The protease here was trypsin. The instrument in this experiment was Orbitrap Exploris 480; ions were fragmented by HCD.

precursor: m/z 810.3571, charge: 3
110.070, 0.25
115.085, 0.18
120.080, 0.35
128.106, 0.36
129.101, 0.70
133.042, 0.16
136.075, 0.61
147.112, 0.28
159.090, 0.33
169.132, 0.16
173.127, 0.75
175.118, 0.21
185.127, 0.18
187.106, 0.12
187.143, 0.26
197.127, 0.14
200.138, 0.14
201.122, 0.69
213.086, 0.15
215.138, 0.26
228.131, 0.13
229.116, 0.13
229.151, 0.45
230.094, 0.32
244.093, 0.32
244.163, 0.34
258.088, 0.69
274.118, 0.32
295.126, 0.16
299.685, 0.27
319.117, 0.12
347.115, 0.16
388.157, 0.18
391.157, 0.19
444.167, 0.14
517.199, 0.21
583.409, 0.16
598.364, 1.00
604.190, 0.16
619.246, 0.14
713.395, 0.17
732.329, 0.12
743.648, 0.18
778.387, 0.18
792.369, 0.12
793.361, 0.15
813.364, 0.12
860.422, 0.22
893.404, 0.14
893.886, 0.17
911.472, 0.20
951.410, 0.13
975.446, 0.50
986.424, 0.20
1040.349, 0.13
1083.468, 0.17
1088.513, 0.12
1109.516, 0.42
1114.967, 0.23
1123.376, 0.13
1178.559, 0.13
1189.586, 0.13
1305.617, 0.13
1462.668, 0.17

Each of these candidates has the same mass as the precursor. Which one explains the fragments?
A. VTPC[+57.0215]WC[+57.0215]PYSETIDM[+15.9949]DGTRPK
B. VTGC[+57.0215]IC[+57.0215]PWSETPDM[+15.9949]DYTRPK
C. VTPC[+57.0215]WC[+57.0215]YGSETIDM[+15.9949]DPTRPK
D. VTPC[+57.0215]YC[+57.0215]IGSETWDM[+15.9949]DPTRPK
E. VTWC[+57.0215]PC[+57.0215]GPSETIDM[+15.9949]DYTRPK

Selected: C, VTPC[+57.0215]WC[+57.0215]YGSETIDM[+15.9949]DPTRPK. Ion matches (b and y): 7 for A, 4 for B, 13 for C, 11 for D and 6 for E.

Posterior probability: 99%
Assigned peaks: 129.101 y1-H2O; 133.042 imm(C(cam)); 136.075 imm(Y); 147.112 y1; 159.090 imm(W); 173.127 a2; 201.122 b2; 244.163 y2; 299.685 y5 2+; 444.167 int PC[+57.0215]W; 598.364 y5; 713.395 y6; 743.648 y18 3+; 813.364 y14 2+; 860.422 y7; 975.446 y8; 986.424 y16 2+; 1114.967 y18 2+; 1189.586 y10; 1462.668 y13